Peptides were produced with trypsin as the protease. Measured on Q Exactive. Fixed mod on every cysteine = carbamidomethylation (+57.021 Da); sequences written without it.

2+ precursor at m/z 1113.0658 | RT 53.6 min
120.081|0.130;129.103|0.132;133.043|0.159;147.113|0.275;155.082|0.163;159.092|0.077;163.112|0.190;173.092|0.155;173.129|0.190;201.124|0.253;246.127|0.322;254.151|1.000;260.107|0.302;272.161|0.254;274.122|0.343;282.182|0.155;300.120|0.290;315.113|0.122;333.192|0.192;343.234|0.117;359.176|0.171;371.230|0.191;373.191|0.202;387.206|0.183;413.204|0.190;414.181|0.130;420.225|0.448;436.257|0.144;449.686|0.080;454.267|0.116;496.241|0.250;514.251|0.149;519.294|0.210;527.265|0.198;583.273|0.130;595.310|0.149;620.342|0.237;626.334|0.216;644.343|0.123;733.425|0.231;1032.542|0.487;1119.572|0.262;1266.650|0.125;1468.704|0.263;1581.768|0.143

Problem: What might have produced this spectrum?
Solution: ATVVCLISDFSPSDLTVSWK
Posterior probability: 0.99

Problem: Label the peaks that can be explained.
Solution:
147.113 y1
333.192 y2
420.225 y3
519.294 y4
620.342 y5
733.425 y6
1032.542 y9
1119.572 y10
1266.650 y11
1468.704 y13
173.092 b2
272.161 b3
371.230 b4
644.343 b6
129.103 y1-18
155.082 b2-18
254.151 b3-18
626.334 b6-18
343.234 a4
173.129 int. TV-28
201.124 int. TV
246.127 int. CL-28
260.107 int. VC
274.122 int. CL
300.120 int. PSD
359.176 int. VVC
373.191 int. VCL
387.206 int. CLI
413.204 int. PSDL
514.251 int. PSDLT
120.081 imm F
133.043 imm C(cam)
159.092 imm W

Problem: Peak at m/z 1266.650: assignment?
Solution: Ion: y11. m/z: 1266.650. Corresponds to the last 11 residues (FSPSDLTVSWK), charge 1+.